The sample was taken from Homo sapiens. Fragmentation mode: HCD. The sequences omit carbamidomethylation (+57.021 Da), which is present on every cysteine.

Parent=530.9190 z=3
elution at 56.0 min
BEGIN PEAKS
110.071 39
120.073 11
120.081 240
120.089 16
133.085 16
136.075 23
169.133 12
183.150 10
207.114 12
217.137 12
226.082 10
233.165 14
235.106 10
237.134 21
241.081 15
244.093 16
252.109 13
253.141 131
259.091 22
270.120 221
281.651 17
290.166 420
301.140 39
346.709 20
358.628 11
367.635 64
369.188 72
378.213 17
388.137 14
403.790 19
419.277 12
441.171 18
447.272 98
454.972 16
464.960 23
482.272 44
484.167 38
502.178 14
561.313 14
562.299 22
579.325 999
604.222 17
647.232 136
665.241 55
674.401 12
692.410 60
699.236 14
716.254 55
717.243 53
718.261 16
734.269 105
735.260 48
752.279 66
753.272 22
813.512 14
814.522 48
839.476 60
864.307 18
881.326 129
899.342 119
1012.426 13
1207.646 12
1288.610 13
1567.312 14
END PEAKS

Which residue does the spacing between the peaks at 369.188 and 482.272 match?
The spacing of 113.084 matches leucine or isoleucine (L/I), whose residue mass is 113.084.

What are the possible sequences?
EEENYSFLPLVHN (99%)

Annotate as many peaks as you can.
270.120,y2
369.188,y3
482.272,y4
579.325,y5
290.166,y5++
692.410,y6
346.709,y6++
839.476,y7
259.091,b2
388.137,b3
502.178,b4
665.241,b5
752.279,b6
899.342,b7
1012.426,b8
252.109,y2-H2O
562.299,y5-NH3
281.651,y5-NH3++
241.081,b2-H2O
484.167,b4-H2O
647.232,b5-H2O
734.269,b6-H2O
881.326,b7-H2O
207.114,SF-CO internal
226.082,EN-H2O internal
235.106,SF internal
237.134,VH internal
244.093,EN internal
447.272,PLVH internal
110.071,immonium H
120.081,immonium F
136.075,immonium Y

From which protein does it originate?
Mediator of RNA polymerase II transcription subunit 9 (MED9, Q9NWA0), residues 59 to 71.

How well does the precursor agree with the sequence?
Theoretical m/z = 530.9193, thus error = -0.6 ppm.